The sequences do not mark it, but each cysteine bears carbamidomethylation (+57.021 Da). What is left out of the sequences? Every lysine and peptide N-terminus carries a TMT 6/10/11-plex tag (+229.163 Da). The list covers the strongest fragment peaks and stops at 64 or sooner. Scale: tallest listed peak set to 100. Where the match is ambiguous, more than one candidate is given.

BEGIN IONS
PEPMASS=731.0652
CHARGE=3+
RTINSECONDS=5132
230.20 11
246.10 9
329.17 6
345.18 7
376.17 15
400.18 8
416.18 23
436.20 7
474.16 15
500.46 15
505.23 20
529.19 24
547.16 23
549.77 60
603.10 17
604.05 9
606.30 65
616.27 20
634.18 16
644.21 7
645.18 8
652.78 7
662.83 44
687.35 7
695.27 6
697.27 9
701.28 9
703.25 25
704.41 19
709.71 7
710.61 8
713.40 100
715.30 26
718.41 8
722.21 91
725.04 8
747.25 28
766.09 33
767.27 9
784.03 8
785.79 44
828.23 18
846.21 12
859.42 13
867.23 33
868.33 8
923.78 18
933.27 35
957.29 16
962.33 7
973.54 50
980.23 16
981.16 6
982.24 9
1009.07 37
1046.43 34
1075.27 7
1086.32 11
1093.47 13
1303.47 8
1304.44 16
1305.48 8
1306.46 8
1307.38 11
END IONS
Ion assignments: y2 246.10, b1 329.17, y3 345.18, b7++ 436.20, y4 474.16, y9++ 547.16, b9++ 549.77, y5 603.10, y5 isotope 604.05, b10++ 606.30, b11++ 662.83, y12-H2O++ 695.27, b12++ 713.40, precursor-H2O+++ 725.04, y6 766.09, y6 isotope 767.27, b6 784.03, b13-H2O++ 785.79, b14++ 859.42, y7 867.23, y7 isotope 868.33, b15++ 923.78, y8-H2O 962.33, b16++ 973.54, y8 980.23, y8 isotope 981.16, b17++ 1009.07, y9 1093.47
Match: VPTGAESQVLLTYEEVAR (secure, 99%)
Modifications: only the fixed ones; Theoretical neutral mass: 2190.1735 Da; Precursor mass error: +0.1 ppm; Share of listed intensity explained: 52%; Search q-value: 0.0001; From protein: MAGUK p55 subfamily member 3 (Mpp3, O88910); Protein positions: 359-376; Taxon: Mus musculus; Neutral mass: 2190.174 Da; Order not fixed by the main ion series: P2-E6, Q8-V9

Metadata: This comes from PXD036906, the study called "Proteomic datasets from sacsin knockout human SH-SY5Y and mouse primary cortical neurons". Material from Mus musculus was analysed. Proteins were digested with trypsin. Tandem mass spectra were obtained by CID. Fragment m/z values are accurate only to about 0.5.